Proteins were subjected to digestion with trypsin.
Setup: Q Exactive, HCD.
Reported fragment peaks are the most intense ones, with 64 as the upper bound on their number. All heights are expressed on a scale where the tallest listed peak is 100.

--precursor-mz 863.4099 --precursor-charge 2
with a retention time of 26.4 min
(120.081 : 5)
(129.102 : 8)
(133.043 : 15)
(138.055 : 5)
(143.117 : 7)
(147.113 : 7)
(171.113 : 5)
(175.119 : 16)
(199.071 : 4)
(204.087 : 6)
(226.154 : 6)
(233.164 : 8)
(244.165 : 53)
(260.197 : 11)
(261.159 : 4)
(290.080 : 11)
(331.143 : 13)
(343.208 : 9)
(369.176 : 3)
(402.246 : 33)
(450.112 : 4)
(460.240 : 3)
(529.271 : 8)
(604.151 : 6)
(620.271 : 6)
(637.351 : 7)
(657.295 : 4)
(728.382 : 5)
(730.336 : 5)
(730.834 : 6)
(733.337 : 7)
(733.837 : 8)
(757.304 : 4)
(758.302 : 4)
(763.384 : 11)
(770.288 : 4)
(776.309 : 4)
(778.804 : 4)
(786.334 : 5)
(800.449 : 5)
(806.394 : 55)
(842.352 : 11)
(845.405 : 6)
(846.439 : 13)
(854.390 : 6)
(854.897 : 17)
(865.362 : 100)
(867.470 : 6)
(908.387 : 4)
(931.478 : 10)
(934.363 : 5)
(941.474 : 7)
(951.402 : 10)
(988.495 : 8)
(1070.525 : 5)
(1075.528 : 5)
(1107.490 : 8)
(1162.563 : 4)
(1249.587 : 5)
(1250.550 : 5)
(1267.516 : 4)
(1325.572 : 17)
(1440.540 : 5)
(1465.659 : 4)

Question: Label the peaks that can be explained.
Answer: y1 at 175.119; y3 at 343.208; y5 at 529.271; y7 at 763.384; y9 at 931.478; y10 at 988.495; y11 at 1075.528; y12 at 1162.563; y13 at 1249.587; y15 at 1465.659; y15++ at 733.337; b2 at 261.159; a2 at 233.164; parent-NH3++ at 854.897; F immonium at 120.081; y15++ 13C at 733.837

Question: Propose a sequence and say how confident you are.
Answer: FLSESSSGPAPHGEPAR
Probability correct: 99%
Other candidates: none

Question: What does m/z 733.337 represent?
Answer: Ion y15++ is the peak at m/z 733.337: the last 15 residues (SESSSGPAPHGEPAR), charge 2+.